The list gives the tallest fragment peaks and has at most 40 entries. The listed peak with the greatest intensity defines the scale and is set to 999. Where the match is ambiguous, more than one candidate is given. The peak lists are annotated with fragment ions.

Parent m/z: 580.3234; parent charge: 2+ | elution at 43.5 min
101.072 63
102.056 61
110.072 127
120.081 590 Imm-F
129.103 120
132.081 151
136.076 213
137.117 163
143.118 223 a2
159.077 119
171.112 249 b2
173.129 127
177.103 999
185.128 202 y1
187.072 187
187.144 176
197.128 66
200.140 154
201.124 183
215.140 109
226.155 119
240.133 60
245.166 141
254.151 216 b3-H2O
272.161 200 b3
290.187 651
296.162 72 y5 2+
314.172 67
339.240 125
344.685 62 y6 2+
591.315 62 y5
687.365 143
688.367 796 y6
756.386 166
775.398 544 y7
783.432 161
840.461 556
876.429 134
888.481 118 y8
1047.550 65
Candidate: LGTLSPAFSTR[Label:13C(6)15N(4)]
Confidence in the match: secure
Mods: a heavy SILAC label on R11
Calculated monoisotopic mass: 1158.6272 Da
Explained intensity: 38%
Bonds covered: 6 of 10
Source protein: Staphylococcal nuclease domain-containing protein 1 (SND1, Q7KZF4)

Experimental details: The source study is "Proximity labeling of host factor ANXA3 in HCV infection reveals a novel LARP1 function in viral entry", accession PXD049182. The sample: organism: Homo sapiens; hepatitis C virus; strain: Huh7.5; material: cell lysate streptavidin pull-down; extract: biotinylated proteins, streptavidin enrichment, in-gel trypsin digest. Protein cleavage by trypsin. Instrument: Q Exactive (fragmentation by HCD).